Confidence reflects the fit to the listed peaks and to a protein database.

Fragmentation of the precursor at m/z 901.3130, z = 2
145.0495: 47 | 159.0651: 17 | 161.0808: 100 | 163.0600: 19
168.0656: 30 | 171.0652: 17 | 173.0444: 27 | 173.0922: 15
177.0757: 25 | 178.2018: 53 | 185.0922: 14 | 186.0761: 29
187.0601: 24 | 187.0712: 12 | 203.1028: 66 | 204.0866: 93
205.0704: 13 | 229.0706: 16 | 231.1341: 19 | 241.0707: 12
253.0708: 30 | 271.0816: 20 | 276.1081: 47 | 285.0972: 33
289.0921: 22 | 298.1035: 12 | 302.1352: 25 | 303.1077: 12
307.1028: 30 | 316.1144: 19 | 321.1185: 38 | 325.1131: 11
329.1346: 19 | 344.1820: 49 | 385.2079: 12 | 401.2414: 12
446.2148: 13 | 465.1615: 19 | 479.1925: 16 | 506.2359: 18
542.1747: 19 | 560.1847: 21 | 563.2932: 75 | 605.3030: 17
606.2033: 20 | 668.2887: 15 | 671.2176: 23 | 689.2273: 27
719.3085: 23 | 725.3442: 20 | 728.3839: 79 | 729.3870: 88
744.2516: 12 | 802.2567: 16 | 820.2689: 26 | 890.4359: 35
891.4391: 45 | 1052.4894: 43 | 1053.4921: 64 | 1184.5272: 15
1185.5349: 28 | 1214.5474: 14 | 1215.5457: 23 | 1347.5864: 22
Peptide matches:
1. EDEGEEMSSNSDDSSSP, probability 90%
Calculated monoisotopic mass: 1800.6116 Da | Intensity explained: 11% | Cleavages seen: 4 of 16 | From protein: Uncharacterized protein (LOC112275912, A0A2K1IJ93) | Species: Physcomitrium patens
What each peak is: 203.1028 [y2], 689.2273 [b6], 820.2689 [b7], 671.2176 [b6-H2O], 560.1847 [b5], 542.1747 [b5-H2O], 802.2567 [b7-H2O], 185.0922 [y2-H2O]

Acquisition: Source organism: Physcomitrium patens. Which protease was used? None; the peptides were measured undigested. MS2 spectra: HCD, acquired on Q Exactive HF.